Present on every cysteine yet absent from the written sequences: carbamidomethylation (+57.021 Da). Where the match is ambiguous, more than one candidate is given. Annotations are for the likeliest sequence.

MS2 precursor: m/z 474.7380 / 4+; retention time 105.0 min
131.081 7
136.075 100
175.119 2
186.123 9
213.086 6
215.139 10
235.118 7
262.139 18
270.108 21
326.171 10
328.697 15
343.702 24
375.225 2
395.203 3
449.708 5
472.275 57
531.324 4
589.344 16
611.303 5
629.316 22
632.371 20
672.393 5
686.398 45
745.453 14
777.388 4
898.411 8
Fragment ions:
| m/z | ion |
|---|---|
| 262.14 | y2+ |
| 375.23 | y3+ |
| 472.28 | y4+ |
| 672.39 | y6+ |
| 235.12 | b2+ |
| 629.32 | b6+ |
| 898.41 | b9+ |
| 449.71 | b9++ |
| 611.30 | b6-H2O+ |
| 213.09 | internal PD |
| 270.11 | internal PDG |
| 326.17 | internal PLD |
| 395.20 | internal HSAV |
| 136.08 | imm Y |
Interpretation: HPHSAVPDGYYTVPLDK
Probability correct: 90%
Not ruled out: none in contention
Mods: none | Molecular formula: C87H126N22O26 | Calculated monoisotopic mass: 1894.9214 Da | Precursor mass error: +0.8 ppm | Bonds covered: 7 of 16 | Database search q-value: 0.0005 | Neutral mass: 1894.923 Da | Residues whose order the peaks leave open: H1-P2, H3-V6, P7-G9, T12-V13, D16-K17

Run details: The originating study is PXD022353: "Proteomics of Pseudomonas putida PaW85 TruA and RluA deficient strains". Sample source (organism): Pseudomonas putida KT2440. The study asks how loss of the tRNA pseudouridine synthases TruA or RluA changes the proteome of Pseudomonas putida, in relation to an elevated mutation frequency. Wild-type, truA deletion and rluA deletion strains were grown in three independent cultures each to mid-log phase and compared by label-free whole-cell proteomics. Experimental condition: strain: PaW85 (KT2440 isogenic); material: whole cells; genotype: wild type; medium: M9 glucose + casamino acids; time: mid-log phase. Protease for the digest: trypsin. Tandem mass spectra were obtained on LTQ Orbitrap XL.